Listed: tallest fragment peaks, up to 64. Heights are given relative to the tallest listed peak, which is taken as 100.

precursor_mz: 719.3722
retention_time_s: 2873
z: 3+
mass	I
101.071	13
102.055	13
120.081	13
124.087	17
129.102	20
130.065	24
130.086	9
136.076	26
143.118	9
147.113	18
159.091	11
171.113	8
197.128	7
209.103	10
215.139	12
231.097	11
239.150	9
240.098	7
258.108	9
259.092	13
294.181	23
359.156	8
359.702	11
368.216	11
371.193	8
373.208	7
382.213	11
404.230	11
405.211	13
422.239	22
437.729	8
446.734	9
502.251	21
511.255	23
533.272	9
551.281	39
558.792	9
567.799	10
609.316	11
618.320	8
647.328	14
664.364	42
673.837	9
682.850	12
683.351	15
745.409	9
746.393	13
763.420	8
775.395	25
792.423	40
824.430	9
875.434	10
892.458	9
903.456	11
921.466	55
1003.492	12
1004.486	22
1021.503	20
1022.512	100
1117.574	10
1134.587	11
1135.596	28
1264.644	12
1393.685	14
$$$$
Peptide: QKHAQAVEELTEQLEQFK
Probability: 99%
Modifications: none
Chemical formula: C94H150N26O32
Theoretical neutral mass: 2155.0909 Da
Share of listed intensity explained: 82%
Bonds covered: 10 of 17
Species: Homo sapiens
Order not shown by the fragments: Q1-V7, Q13-L14
Peak identities:
  101.07 a1
  102.06 imm. E
  120.08 b2-H2O++
  129.10 y1-H2O
  130.09 y1-NH3
  143.12 int. AV-CO
  147.11 y1
  171.11 int. AV
  197.13 int. LT-H2O
  209.10 int. HA
  215.14 int. LT
  231.10 int. TE
  239.15 b2-H2O
  240.10 int. EQ-H2O
  258.11 int. EQ
  259.09 int. EE
  294.18 y2
  359.16 int. TEQ
  371.19 int. EQL
  373.21 b7-H2O++
  382.21 b7++
  404.23 y3-H2O
  405.21 y3-NH3
  422.24 y3
  437.73 b8-H2O++
  446.73 b8++
  502.25 b9-H2O++
  511.26 b9++
  533.27 y4-H2O
  551.28 y4
  558.79 b10-H2O++
  567.80 b10++
  609.32 b11-H2O++
  618.32 b11++
  647.33 b6-NH3
  673.84 b12-H2O++
  745.41 b7-H2O
  746.39 b7-NH3
  763.42 b7
  775.40 y6-NH3
  792.42 y6
  875.43 b8-NH3
  892.46 b8
  903.46 y7-H2O
  921.47 y7
  1003.49 b9-H2O
  1004.49 b9-NH3
  1021.50 b9
  1022.51 y8
  1134.59 b10
  1135.60 y9
  1264.64 y10
  1393.69 y11

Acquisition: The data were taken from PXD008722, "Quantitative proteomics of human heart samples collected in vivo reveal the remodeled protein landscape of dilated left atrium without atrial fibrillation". The sample was sourced from Homo sapiens. Recorded for this sample: material: right atrium biopsy; clinical group: mitral valve regurgitation; fraction: 1. Proteolysis was carried out with trypsin. Note that the data were acquired on Q Exactive with HCD fragmentation.